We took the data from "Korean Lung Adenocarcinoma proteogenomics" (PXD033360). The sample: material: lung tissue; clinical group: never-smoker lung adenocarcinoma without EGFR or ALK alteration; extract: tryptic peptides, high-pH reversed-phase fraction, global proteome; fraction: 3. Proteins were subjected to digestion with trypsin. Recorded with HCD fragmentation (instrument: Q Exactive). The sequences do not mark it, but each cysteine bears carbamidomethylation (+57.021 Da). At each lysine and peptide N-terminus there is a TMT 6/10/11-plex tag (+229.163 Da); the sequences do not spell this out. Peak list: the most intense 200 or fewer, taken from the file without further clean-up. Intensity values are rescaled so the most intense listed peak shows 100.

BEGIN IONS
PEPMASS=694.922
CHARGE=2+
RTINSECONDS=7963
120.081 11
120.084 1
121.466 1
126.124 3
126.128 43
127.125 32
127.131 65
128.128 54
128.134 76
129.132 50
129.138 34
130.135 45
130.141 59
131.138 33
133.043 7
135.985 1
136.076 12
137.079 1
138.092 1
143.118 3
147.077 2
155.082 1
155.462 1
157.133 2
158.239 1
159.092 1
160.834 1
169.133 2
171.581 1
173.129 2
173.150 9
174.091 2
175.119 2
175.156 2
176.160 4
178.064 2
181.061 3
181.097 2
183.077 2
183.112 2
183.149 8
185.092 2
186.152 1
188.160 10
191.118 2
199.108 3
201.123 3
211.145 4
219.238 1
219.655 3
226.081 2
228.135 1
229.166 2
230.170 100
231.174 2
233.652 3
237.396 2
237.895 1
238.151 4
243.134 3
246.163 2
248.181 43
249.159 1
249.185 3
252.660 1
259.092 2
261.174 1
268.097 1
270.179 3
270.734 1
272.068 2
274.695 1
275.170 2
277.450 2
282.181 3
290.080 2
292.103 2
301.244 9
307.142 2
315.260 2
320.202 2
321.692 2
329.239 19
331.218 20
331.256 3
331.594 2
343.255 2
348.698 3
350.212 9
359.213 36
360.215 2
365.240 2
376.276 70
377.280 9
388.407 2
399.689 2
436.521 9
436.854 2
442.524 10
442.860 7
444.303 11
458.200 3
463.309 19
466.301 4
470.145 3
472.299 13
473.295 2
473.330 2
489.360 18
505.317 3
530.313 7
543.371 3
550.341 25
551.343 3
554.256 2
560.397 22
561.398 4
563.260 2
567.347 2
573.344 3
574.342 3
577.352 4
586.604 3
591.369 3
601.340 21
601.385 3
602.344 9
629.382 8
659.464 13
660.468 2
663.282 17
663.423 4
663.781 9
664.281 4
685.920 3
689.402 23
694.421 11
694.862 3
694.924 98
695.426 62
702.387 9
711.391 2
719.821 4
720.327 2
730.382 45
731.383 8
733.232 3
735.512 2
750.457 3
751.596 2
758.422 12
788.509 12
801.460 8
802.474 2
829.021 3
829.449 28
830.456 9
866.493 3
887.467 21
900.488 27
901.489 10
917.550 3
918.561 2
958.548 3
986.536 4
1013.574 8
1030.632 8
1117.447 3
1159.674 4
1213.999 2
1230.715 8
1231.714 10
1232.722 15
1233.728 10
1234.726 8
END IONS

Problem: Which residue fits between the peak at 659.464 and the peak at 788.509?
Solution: The residue mass of glutamate (E) is 129.043, which matches the gap of 129.045.

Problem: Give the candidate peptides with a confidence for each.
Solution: ELEEVAIK (0.99)

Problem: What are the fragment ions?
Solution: 126.124 [reporter]; 126.128 [reporter]; 127.125 [reporter]; 127.131 [reporter]; 128.128 [reporter]; 128.134 [reporter]; 129.132 [reporter]; 129.138 [reporter]; 130.135 [reporter]; 130.141 [reporter]; 131.138 [reporter]; 230.170 [cleaved tag]; 231.174 [cleaved tag M+1]; 331.218 [a(1)]; 359.213 [b(1)]; 360.215 [b(1) M+1]; 376.276 [y(1)]; 377.280 [y(1) M+1]; 444.303 [a(2)]; 472.299 [b(2)]; 489.360 [y(2)]; 543.371 [y(3)-NH3]; 560.397 [y(3)]; 561.398 [y(3) M+1]; 573.344 [a(3)]; 601.340 [b(3)]; 602.344 [b(3) M+1]; 659.464 [y(4)]; 660.468 [y(4) M+1]; 685.920 [parent-H2O++]; 694.924 [parent++]; 695.426 [parent++ M+1]; 702.387 [a(4)]; 730.382 [b(4)]; 731.383 [b(4) M+1]; 788.509 [y(5)]; 801.460 [a(5)]; 829.449 [b(5)]; 830.456 [b(5) M+1]; 900.488 [b(6)]; 901.489 [b(6) M+1]; 917.550 [y(6)]; 918.561 [y(6) M+1]; 1013.574 [b(7)]; 1030.632 [y(7)]

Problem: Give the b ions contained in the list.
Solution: b1, b2, b3, b4, b5, b6 and b7.

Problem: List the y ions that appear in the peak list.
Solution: y1, y2, y3, y4, y5, y6 and y7.

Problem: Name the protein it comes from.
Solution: T-complex protein 11-like protein 1 (TCP11L1, Q9NUJ3), residues 475 to 482.

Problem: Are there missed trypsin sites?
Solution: Count: 0.